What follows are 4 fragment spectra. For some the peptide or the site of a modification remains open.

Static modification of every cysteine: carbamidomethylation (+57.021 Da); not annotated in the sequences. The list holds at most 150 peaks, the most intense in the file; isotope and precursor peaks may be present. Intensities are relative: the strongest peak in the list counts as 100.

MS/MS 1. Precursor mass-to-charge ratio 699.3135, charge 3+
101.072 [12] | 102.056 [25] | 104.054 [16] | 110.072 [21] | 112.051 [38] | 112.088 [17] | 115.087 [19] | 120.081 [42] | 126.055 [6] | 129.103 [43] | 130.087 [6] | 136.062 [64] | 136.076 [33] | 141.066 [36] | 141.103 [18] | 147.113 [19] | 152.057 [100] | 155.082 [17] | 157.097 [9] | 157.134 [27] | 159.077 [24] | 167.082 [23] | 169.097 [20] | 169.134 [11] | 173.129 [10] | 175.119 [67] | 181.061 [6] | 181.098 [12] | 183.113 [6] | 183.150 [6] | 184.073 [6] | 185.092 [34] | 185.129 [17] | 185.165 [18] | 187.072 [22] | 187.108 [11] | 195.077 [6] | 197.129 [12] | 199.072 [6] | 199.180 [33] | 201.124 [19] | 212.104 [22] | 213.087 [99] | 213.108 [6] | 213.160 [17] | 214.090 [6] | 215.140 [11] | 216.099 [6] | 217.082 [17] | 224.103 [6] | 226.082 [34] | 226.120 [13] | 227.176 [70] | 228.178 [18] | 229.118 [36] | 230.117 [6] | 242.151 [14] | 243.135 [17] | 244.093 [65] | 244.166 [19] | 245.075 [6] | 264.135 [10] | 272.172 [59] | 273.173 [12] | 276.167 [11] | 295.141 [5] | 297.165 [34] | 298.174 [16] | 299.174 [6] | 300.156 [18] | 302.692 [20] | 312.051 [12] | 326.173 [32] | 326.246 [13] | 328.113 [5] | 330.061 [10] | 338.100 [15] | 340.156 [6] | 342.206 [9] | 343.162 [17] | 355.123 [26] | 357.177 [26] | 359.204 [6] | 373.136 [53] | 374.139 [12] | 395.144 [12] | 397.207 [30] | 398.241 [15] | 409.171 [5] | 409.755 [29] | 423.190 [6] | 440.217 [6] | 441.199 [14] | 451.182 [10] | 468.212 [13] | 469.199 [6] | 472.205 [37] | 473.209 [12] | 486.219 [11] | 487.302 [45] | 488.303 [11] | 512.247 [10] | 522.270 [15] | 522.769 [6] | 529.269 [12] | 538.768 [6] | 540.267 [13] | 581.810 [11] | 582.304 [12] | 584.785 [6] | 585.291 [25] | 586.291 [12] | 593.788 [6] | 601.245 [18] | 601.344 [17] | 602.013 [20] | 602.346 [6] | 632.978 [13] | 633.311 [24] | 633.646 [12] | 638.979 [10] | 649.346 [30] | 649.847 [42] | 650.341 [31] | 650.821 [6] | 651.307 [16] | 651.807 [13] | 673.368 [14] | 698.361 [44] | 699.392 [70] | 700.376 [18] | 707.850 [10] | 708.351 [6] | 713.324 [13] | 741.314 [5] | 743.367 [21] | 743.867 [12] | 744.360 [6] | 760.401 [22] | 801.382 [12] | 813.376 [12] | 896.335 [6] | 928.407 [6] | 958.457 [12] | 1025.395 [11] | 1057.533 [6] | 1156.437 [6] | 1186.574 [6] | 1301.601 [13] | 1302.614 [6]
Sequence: TSATGPASQQKEVENT[Phospho]DPR (confidence 40%); else TS[Phospho]ATGPASQQKEVENTDPR (confidence 5%); else none of these (confidence 55%)
The fragments leave the site open.
Peak identities for the first candidate:
mz,ion
175.119,y1
272.172,y2
801.382,b9
1057.533,b11
529.269,b11^2
1186.574,b12
593.788,b12^2
707.850,b14^2
713.324,y6-H3PO4
343.162,b4-H2O
584.785,b12-H2O^2
101.072,imm. Q
102.056,imm. E
112.088,imm. R-NH3
273.173,y2 13C
708.351,b14^2 13C

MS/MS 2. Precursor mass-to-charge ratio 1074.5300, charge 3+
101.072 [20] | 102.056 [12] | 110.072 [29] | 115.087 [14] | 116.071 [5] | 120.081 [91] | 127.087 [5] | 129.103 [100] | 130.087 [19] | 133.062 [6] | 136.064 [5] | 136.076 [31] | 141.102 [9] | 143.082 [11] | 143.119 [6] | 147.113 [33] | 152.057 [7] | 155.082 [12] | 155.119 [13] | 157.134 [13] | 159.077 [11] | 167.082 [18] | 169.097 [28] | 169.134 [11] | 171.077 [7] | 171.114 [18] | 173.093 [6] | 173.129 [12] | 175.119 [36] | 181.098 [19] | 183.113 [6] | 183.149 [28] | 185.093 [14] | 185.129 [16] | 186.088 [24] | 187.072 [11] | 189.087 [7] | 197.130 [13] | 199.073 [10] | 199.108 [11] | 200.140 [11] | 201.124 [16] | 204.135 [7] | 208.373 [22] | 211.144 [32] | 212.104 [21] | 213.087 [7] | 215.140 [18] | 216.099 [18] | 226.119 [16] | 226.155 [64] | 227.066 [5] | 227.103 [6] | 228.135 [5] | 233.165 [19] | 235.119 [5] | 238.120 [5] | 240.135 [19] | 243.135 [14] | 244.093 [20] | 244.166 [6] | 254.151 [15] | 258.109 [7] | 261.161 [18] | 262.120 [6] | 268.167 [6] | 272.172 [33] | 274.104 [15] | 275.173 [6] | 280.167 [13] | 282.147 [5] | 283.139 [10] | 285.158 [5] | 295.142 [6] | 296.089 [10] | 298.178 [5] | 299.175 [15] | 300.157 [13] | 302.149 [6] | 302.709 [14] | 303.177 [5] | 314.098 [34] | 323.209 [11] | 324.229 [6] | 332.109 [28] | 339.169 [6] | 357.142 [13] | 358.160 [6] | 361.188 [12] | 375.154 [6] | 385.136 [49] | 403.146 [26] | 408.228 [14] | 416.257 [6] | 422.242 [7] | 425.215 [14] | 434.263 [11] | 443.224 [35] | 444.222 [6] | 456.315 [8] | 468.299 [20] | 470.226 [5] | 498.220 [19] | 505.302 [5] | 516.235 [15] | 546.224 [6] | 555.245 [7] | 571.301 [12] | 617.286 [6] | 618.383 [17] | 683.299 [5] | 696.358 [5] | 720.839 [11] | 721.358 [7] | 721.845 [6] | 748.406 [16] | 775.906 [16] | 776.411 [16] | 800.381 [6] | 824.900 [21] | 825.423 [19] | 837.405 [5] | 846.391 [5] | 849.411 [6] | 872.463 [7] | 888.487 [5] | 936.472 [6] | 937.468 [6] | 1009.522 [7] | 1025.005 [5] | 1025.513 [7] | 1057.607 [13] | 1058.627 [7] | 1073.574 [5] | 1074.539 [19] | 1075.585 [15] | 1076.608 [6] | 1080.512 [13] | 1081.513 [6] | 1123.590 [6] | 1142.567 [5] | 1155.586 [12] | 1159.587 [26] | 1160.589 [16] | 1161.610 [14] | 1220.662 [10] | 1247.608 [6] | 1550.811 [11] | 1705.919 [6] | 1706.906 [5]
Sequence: ESDALGQVATFNLPKPPKS[Phospho]PEEADLASSLK isolated at M+2 (confidence 65%); else ESDALGQVATFN[Deamidated]LPKPPKS[Phospho]PEEADLASSLK isolated at M+1 (confidence 15%); else ESDALGQ[Deamidated]VATFNLPKPPKS[Phospho]PEEADLASSLK isolated at M+1 (confidence 10%)
Deamidation and a 13C precursor both add about 1 Da.
Peak identities for the first candidate:
mz,ion
147.113,y1
434.263,y4
505.302,y5
618.383,y6
1159.587,y11
824.900,y15^2
332.109,b3
403.146,b4
516.235,b5
800.381,b8
129.103,y1-H2O
130.087,y1-NH3
1142.567,y11-NH3
1550.811,y15-H3PO4
775.906,y15-H3PO4^2
888.487,y17-H3PO4^2
1161.610,y22-H3PO4^2
199.073,b2-H2O
314.098,b3-H2O
385.136,b4-H2O
498.220,b5-H2O
555.245,b6-H2O
683.299,b7-H2O
102.056,a1
189.087,a2
375.154,a4
274.104,internal SDA
285.158,internal GQV
300.157,internal DAL
323.209,internal PKP
101.072,imm. Q
120.081,imm. F
776.411,y15-H3PO4^2 13C
1160.589,y11 13C

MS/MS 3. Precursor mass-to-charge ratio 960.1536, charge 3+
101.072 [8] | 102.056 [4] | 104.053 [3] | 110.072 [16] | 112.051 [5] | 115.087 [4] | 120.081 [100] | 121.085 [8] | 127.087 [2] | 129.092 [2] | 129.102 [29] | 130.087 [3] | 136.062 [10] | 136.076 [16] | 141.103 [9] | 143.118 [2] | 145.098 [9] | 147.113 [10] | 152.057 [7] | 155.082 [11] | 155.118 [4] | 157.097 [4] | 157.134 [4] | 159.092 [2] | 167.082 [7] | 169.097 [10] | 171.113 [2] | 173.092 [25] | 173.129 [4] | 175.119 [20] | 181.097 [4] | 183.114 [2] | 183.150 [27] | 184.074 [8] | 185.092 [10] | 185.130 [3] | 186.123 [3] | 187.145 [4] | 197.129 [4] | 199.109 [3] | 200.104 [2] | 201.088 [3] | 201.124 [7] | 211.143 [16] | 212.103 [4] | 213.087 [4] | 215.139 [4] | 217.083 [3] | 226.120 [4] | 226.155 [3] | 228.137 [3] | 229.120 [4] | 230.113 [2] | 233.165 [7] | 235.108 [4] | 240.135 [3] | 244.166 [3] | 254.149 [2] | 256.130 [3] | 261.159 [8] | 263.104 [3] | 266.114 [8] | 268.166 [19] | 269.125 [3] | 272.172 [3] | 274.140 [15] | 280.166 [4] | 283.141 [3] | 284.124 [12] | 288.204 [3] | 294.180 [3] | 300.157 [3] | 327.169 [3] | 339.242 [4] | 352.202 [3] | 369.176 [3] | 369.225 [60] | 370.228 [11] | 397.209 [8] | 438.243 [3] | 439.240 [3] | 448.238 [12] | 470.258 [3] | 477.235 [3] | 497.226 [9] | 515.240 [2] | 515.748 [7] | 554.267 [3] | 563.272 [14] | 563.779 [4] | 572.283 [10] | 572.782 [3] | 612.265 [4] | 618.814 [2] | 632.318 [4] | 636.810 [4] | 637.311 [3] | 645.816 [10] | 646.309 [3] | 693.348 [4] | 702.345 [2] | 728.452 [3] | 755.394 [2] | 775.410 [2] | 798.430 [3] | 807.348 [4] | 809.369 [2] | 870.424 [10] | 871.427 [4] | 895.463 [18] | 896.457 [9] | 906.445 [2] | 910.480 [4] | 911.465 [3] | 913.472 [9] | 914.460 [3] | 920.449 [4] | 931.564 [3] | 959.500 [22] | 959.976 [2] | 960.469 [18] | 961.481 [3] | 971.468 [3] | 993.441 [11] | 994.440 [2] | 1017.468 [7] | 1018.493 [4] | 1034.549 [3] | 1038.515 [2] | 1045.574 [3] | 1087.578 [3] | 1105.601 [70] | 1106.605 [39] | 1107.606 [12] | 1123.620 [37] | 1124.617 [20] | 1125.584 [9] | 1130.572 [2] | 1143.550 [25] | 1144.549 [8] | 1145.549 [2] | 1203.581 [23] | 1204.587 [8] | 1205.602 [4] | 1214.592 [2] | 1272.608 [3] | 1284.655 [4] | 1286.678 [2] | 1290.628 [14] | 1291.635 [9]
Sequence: TATPIKGEETDFLATVPLPSSSVS[Phospho]PPR isolated at M+1 (confidence 55%); else TATPIKGEETDFLATVPLPS[Phospho]SSVSPPR isolated at M+1 (confidence 10%); else TATPIKGEETDFLATVPLPSSS[Phospho]VSPPR isolated at M+1 (confidence 10%); else TATPIKGEETDFLATVPLPSS[Phospho]SVSPPR isolated at M+1 (confidence 10%)
The fragments leave the site open.
Peak identities for the first candidate:
mz,ion
175.119,y1
272.172,y2
369.225,y3
993.441,y9
497.226,y9^2
1203.581,y11
173.092,b2
274.140,b3
798.430,b8
1143.550,b11
572.283,b11^2
1290.628,b12
645.816,b12^2
352.202,y3-NH3
438.243,y4-H3PO4
895.463,y9-H3PO4
448.238,y9-H3PO4^2
1105.601,y11-H3PO4
155.082,b2-H2O
256.130,b3-H2O
563.272,b11-H2O^2
1272.608,b12-H2O
636.810,b12-H2O^2
693.348,b13-H2O^2
145.098,a2
157.097,internal PS-CO
157.134,internal LA-CO
167.082,internal PS-H2O
171.113,internal TP-CO
173.129,internal TV-CO
181.097,internal TP-H2O
183.114,internal TV-H2O
183.150,internal PI-CO
185.092,internal PS
185.130,internal LA
186.123,internal KG
197.129,internal VP
199.109,internal TP
201.124,internal TV
211.143,internal PI
217.083,internal TD
233.165,internal FL-CO
235.108,internal DF-CO
261.159,internal FL
263.104,internal DF
339.242,internal PIK
477.235,internal TDFL
102.056,imm. E
120.081,imm. F
121.085,imm. F 13C
370.228,y3 13C
563.779,b11-H2O^2 13C
572.782,b11^2 13C
637.311,b12-H2O^2 13C
994.440,y9 13C
1106.605,y11-H3PO4 13C
1107.606,y11-H3PO4 13C2
1144.549,b11 13C
1145.549,b11 13C2
1204.587,y11 13C
1291.635,b12 13C

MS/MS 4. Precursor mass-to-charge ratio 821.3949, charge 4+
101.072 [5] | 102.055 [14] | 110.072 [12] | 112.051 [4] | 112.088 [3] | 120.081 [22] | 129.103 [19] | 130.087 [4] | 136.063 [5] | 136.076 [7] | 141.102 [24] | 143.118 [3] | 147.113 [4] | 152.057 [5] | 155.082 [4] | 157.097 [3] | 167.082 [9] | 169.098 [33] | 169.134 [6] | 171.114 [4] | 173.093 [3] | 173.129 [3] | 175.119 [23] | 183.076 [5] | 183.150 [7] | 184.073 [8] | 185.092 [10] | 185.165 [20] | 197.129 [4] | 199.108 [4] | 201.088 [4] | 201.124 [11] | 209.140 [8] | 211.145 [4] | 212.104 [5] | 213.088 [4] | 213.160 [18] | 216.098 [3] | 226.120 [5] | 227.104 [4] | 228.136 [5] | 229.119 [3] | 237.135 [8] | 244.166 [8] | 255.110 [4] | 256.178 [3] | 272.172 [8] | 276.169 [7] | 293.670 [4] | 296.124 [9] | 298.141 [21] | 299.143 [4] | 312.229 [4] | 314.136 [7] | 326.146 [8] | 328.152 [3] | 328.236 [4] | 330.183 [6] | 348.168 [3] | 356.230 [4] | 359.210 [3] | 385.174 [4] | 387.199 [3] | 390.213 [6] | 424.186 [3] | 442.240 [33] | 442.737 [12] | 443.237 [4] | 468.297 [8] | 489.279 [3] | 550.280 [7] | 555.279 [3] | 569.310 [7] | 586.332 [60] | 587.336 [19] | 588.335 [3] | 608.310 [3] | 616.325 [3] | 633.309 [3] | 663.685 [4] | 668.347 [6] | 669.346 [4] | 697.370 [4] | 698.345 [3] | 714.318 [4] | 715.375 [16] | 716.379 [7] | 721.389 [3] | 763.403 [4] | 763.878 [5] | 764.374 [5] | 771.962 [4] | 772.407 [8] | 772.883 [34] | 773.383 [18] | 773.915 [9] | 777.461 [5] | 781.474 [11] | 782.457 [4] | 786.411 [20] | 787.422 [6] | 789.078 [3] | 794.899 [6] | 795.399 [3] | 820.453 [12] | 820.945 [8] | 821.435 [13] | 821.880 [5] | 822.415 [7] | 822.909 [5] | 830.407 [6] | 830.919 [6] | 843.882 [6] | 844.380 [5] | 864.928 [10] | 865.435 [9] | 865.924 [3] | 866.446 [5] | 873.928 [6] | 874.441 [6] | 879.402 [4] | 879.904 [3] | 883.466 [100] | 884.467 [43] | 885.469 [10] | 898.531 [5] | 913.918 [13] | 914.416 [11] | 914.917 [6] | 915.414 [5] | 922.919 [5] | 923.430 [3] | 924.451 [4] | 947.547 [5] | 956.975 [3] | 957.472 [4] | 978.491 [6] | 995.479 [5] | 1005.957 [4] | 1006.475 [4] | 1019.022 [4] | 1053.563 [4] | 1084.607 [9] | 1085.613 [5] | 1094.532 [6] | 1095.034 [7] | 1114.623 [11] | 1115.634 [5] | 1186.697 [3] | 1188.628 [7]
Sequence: VIVANQRPS[Phospho]HPDYEASPSEAGLPAEPVNTR isolated at M+1 (confidence 99%)
Peak identities:
mz,ion
175.119,y1
276.169,y2
390.213,y3
489.279,y4
586.332,y5
293.670,y5^2
715.375,y6
786.411,y7
883.466,y8
442.240,y8^2
1053.563,y10
213.160,b2
312.229,b3
781.474,b7
843.882,b14^2
879.402,b15^2
922.919,b16^2
569.310,y5-NH3
697.370,y6-H2O
698.345,y6-NH3
947.547,b9-H3PO4
1084.607,b10-H3PO4
794.899,b14-H3PO4^2
830.407,b15-H3PO4^2
873.928,b16-H3PO4^2
913.918,b16-H2O^2
1005.957,b18-H2O^2
1094.532,b21-H3PO4^2
185.165,a2
141.102,internal PA-CO
143.118,internal VA-CO
157.097,internal SP-CO
167.082,internal SP-H2O
169.098,internal PA
169.134,internal PV-CO
171.114,internal VA
173.093,internal EA-CO
183.076,internal EA-H2O
183.150,internal LP-CO
185.092,internal SP
197.129,internal PV
199.108,internal EP-CO
201.088,internal EA
211.145,internal LP
213.088,internal PD
216.098,internal NT
227.104,internal EP
296.124,internal PSE-H2O
298.141,internal PAE
314.136,internal PSE
385.174,internal EASP
555.279,internal PSEAGL
101.072,imm. Q
102.055,imm. E
110.072,imm. H
112.088,imm. R-NH3
136.076,imm. Y
299.143,internal PAE 13C
587.336,y5 13C
588.335,y5 13C2
716.379,y6 13C
795.399,b14-H3PO4^2 13C
844.380,b14^2 13C
879.904,b15^2 13C
884.467,y8 13C
885.469,y8 13C2
914.416,b16-H2O^2 13C
914.917,b16-H2O^2 13C2
915.414,b16-H2O^2 13C3
1085.613,b10-H3PO4 13C
1095.034,b21-H3PO4^2 13C

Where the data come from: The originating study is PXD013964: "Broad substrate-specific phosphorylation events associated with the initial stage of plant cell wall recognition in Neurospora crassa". Sample species: Neurospora crassa. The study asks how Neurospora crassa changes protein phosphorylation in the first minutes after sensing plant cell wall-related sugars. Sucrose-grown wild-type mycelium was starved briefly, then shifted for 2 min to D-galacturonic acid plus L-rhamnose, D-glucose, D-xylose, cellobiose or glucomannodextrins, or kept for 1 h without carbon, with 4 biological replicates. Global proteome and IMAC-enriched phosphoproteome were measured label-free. For digestion, trypsin was used. For these measurements the instrument was Q Exactive.